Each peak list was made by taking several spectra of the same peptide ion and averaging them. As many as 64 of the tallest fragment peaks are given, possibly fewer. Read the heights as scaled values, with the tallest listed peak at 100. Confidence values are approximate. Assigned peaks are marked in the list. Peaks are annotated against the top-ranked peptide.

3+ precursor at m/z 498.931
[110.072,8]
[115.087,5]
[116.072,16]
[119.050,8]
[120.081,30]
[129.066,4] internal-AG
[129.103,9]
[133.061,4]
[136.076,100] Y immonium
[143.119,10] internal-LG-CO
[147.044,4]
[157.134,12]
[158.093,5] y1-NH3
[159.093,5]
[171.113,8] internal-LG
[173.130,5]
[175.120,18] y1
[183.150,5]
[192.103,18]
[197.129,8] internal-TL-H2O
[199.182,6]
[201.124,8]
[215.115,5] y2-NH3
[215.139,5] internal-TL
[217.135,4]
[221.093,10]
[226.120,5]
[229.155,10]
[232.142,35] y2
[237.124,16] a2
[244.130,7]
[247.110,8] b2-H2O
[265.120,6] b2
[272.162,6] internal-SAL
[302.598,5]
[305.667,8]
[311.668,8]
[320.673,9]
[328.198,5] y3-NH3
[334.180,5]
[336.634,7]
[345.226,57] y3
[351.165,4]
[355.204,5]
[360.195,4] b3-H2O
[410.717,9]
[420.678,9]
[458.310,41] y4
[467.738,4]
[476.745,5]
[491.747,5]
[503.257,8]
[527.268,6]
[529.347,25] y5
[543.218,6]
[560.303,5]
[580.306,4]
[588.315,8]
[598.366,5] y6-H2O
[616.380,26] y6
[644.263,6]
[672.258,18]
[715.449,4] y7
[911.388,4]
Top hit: YTLAGTE[Carboxy]VSALLGR (99%)
Mods: carboxylation on E7
Chemical formula: C65H107N17O23
Matched intensity: 55%
Protein: ATP synthase subunit beta (atpD, P0ABB4)
Protein positions: 248-261
Protein's organism: Escherichia coli

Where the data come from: The sample was taken from Escherichia coli. The data were collected using HCD fragmentation.